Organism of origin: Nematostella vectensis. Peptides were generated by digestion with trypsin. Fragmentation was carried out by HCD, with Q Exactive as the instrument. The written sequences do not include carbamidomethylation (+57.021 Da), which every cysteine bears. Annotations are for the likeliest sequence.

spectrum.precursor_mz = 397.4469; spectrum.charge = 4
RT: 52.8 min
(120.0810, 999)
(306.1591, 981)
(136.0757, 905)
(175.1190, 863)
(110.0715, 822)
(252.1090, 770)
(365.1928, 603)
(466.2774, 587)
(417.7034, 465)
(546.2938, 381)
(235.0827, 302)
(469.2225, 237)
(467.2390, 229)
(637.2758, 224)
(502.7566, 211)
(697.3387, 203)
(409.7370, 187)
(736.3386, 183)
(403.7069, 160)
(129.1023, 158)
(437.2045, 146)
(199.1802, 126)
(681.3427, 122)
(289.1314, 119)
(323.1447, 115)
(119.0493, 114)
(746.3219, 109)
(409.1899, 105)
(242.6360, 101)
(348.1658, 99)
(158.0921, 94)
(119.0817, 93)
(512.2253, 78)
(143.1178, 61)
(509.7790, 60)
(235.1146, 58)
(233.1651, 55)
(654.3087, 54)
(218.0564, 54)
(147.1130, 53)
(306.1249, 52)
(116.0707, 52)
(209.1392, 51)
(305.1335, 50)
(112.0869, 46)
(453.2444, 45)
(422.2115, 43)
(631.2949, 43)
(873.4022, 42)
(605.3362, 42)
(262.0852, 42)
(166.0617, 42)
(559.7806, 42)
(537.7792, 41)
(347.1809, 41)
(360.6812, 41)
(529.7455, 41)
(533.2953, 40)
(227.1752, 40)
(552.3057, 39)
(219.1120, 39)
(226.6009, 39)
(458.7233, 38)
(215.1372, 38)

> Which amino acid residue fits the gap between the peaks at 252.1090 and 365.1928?
Delta = 113.0838; match: leucine or isoleucine (L/I) (residue mass 113.0841).

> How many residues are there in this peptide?
13 residues.

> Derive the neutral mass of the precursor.
Using (m/z − 1.00728) × 4, the mass is 1585.758 Da.

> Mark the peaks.
175.12 is y1 +R; 306.16 is y2 +M; 469.22 is y3 +Y; 235.11 is y3++; 654.31 is y5 +AN; 252.11 is b2 +NH; 365.19 is b3 +I; 697.34 is b6 +FGQ; 417.70 is b7++ +H; 467.24 is b8++ +V; 502.76 is b9++ +A; 559.78 is b10++ +N; 158.09 is y1-NH3; 289.13 is y2-NH3; 226.60 is y3-NH3++; 637.28 is y5-NH3; 736.34 is y6-NH3; 873.40 is y7-NH3; 437.20 is y7-NH3++; 529.75 is y9-NH3++; 235.08 is b2-NH3; 347.18 is b3-H2O; 348.17 is b3-NH3; 409.19 is b7-NH3++; 458.72 is b8-NH3++; 323.14 is int. GQH; 422.21 is int. GQHV; 110.07 is immonium H; 112.09 is immonium R-NH3; 120.08 is immonium F; 136.08 is immonium Y

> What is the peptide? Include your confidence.
NHIFGQHVANYMR [almost certain]

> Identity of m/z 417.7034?
m/z 417.7034 represents b7++, namely the first 7 residues (NHIFGQH), charge 2+.

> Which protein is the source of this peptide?
Large ribosomal subunit protein uL18 (NEMVEDRAFT_v1g236834, A7S1I9), residues 197 to 209.

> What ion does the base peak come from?
The ion observed at m/z 120.0810 is immonium F. It represents the immonium ion of phenylalanine.

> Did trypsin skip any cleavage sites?
There are none.